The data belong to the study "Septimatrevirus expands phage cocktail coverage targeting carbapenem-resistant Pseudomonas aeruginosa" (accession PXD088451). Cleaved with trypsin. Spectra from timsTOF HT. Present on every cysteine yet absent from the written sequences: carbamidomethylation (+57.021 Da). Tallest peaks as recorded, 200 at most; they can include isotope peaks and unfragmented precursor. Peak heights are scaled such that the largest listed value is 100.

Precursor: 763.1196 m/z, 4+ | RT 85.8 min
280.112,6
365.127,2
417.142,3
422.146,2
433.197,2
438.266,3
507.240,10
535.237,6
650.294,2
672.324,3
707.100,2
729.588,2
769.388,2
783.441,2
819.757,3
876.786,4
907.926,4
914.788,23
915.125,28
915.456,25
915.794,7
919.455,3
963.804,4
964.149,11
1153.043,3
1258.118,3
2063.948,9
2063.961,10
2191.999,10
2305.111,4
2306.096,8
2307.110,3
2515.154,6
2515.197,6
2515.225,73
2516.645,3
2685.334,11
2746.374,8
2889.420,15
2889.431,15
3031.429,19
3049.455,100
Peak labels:
2063.948 → y16
2191.999 → y17
2305.111 → y18
1153.043 → y18^2
2515.225 → y20
1258.118 → y20^2
876.786 → y21^3
2685.334 → y22
914.788 → y23^3
2889.420 → y24
963.804 → y24^3
365.127 → b3
422.146 → b4
535.237 → b5
280.112 → a2
507.240 → a5
3049.455 → precursor
915.125 → y23^3+i
915.456 → y23^3+2i
915.794 → y23^3+3i
2306.096 → y18+i
2307.110 → y18+2i
First choice: CFGGIPLLQYSHQYRPDYGNFVFDR
How sure: very likely, 90%
Mods: only the fixed ones
Formula: C141H197N37O38S
Calculated monoisotopic mass: 3048.4341 Da
Error: +5.0 ppm
Bonds covered: 8 of 24
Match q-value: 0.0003
From protein: Cyanophage baseplate Pam3 plug gp18 domain-containing protein (A0A6M4B9Y7)